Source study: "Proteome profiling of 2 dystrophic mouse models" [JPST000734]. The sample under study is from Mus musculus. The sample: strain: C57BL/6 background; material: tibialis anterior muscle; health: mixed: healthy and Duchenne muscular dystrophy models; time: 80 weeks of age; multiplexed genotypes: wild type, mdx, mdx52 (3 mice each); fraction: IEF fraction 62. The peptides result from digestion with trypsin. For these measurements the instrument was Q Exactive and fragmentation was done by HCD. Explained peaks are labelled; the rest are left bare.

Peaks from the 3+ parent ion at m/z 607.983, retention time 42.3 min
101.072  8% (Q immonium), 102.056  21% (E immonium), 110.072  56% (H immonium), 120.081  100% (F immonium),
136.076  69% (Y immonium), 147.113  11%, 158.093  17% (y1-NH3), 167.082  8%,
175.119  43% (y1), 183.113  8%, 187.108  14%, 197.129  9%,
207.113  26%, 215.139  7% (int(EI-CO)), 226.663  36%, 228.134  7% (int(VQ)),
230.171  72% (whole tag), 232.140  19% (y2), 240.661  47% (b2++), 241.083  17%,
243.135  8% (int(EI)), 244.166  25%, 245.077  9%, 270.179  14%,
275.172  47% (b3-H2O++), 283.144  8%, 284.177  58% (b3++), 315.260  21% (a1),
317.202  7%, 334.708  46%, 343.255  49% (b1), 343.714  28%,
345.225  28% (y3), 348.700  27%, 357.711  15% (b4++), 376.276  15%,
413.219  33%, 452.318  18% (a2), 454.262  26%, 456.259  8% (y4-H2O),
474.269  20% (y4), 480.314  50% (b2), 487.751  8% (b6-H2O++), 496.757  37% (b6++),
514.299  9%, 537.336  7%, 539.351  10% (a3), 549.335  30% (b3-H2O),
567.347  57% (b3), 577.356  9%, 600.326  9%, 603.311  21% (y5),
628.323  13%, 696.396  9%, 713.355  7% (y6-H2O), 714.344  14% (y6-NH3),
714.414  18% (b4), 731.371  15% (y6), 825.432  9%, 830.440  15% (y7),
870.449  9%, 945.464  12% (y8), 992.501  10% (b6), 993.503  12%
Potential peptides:
- [TMT6plex]-LHSFYDVQEEIGR (0.99)
Molecular formula: C79[13C]4H125N20[15N]O25
Intensity explained: 70%
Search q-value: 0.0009
Protein match: Obscurin (Obscn, A2AAJ9)
Position in protein: 7412-7424
Protein's organism: Mus musculus
Measured neutral mass: 1820.927 Da
Stretches of unproven order: none